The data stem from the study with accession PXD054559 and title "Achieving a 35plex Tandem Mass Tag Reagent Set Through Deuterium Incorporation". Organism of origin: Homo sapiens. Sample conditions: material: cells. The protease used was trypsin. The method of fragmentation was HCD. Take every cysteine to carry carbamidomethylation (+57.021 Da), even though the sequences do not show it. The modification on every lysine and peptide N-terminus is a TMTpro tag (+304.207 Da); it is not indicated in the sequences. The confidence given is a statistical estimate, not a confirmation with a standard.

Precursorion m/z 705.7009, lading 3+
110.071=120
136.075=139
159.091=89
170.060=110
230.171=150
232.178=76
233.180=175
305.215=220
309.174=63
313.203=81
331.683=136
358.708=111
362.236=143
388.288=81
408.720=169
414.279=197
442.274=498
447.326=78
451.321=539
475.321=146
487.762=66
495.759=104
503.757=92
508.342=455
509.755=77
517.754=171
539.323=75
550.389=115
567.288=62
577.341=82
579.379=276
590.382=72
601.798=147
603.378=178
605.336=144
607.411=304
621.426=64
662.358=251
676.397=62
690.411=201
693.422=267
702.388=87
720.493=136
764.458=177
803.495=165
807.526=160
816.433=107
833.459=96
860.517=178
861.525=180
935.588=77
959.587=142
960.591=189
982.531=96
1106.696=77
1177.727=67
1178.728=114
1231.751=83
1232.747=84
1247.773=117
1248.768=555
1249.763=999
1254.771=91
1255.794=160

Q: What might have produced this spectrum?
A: {"HYGPGW[+31.9898]VSMANAGK": 0.90}

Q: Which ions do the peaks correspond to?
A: [(451.321, "y1"), (442.274, "b1"), (508.342, "y2"), (579.379, "y3"), (693.422, "y4"), (662.358, "b3"), (305.215, "tag ion"), (414.279, "a1"), (764.458, "y5"), (517.754, "b6++"), (408.720, "b5++"), (601.798, "b8-H2O++"), (605.336, "b2"), (136.075, "Y immonium"), (331.683, "b3++"), (110.071, "H immonium"), (816.433, "b5"), (982.531, "y7"), (159.091, "W immonium"), (577.341, "a2"), (567.288, "b7++"), (676.397, "y4-NH3")]